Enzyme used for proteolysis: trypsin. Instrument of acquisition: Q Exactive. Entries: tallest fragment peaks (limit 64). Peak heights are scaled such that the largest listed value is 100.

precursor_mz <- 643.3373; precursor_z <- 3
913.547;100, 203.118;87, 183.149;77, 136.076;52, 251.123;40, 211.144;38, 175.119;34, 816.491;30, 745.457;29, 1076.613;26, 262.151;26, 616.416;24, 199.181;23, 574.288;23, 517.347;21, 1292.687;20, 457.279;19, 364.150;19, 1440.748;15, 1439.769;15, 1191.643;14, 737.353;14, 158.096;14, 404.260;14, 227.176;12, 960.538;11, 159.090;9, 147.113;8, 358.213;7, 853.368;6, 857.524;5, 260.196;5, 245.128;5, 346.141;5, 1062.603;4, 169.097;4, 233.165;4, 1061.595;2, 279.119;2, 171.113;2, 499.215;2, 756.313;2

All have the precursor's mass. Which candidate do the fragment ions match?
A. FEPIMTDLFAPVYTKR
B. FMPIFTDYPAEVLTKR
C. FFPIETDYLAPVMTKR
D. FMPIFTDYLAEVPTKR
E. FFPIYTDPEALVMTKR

B fits best. Matched b and y ion counts: 2 for A, 13 for B, 2 for C, 9 for D and 2 for E.

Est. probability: 0.99
Annotated peaks: 136.076 [immonium Y]; 169.097 [PA internal]; 175.119 [y1+]; 183.149 [PI-CO internal]; 211.144 [PI internal]; 251.123 [a2+]; 279.119 [b2+]; 346.141 [FTD-H2O internal]; 358.213 [PIF internal]; 364.150 [FTD internal]; 404.260 [y3+]; 457.279 [y8++]; 517.347 [y4+]; 574.288 [PIFTD internal]; 616.416 [y5+]; 737.353 [PIFTDY internal]; 745.457 [y6+]; 816.491 [y7+]; 913.547 [y8+]; 1076.613 [y9+]; 1191.643 [y10+]; 1292.687 [y11+]; 1439.769 [y12+]